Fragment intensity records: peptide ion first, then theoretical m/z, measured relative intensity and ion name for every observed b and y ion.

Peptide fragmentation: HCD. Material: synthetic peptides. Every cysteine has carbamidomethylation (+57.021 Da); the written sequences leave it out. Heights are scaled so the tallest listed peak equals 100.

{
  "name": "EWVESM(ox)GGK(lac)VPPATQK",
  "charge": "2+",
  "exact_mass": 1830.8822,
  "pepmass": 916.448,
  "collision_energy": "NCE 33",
  "Mz": [147.113, 275.171, 316.129, 376.219, 415.198, 447.256, 544.240, 544.309, 641.362, 740.430, 835.329, 1054.589, 1092.467, 1201.625, 1288.657, 1417.699],
  "rel_int": [2, 3, 12, 6, 3, 2, 1, 10, 100, 6, 3, 6, 2, 2, 3, 2],
  "annotation": ["y1", "y2", "b2", "y3", "b3", "y4", "b4", "y5", "y6", "y7", "b7", "y10", "b9", "y11", "y12", "y13"]
}

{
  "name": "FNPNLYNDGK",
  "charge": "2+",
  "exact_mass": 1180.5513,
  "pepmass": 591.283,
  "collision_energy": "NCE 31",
  "Mz": [147.113, 204.134, 262.119, 319.161, 412.201, 433.204, 460.727, 473.214, 596.267, 709.352, 823.394, 920.447, 1035.453],
  "rel_int": [55, 60, 72, 25, 1, 33, 65, 3, 51, 34, 52, 100, 8],
  "annotation": ["y1", "y2", "b2", "y3", "y7²⁺", "y4", "y8²⁺", "b4", "y5", "y6", "y7", "y8", "b9"]
}

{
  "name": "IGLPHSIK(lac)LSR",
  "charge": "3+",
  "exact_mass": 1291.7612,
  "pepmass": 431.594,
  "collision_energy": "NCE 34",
  "Mz": [171.113, 175.119, 262.151, 284.197, 303.174, 375.235, 456.767, 505.293, 575.351, 688.435, 775.467, 912.526, 1009.579],
  "rel_int": [11, 44, 5, 2, 6, 8, 41, 37, 18, 19, 100, 26, 15],
  "annotation": ["b2", "y1", "y2", "b3", "b6²⁺", "y3", "y7²⁺", "y8²⁺", "y4", "y5", "y6", "y7", "y8"]
}

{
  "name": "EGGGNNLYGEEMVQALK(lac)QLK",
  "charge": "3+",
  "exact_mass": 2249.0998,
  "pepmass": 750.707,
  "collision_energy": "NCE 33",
  "Mz": [147.113, 187.071, 244.093, 260.197, 588.372, 701.456, 772.493, 805.348, 900.551, 991.412, 999.620, 1032.525, 1120.454],
  "rel_int": [100, 18, 23, 27, 58, 56, 64, 22, 75, 19, 29, 20, 21],
  "annotation": ["y1", "b2", "b3", "y2", "y4", "y5", "y6", "b8", "y7", "b10", "y8", "y18²⁺", "b11"]
}

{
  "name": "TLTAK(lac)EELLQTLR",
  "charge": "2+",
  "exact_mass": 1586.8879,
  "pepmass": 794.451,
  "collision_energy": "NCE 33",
  "Mz": [175.119, 215.139, 288.203, 316.187, 387.224, 389.251, 501.285, 517.309, 601.343, 630.393, 716.383, 743.477, 872.520, 1001.563, 1201.679, 1272.716, 1373.763],
  "rel_int": [22, 47, 9, 12, 4, 21, 5, 29, 6, 32, 6, 26, 48, 100, 61, 49, 49],
  "annotation": ["y1", "b2", "y2", "b3", "b4", "y3", "y8²⁺", "y4", "y9²⁺", "y5", "b6", "y6", "y7", "y8", "y9", "y10", "y11"]
}

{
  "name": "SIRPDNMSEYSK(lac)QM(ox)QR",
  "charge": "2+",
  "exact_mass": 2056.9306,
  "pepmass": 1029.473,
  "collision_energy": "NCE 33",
  "Mz": [175.119, 201.123, 303.178, 357.224, 569.304, 683.347, 1028.483, 1030.462, 1193.526, 1280.558, 1480.674, 1489.641],
  "rel_int": [15, 4, 5, 23, 45, 3, 3, 100, 2, 3, 2, 3],
  "annotation": ["y1", "b2", "y2", "b3", "b5", "b6", "y7", "b9", "b10", "b11", "b12", "y11"]
}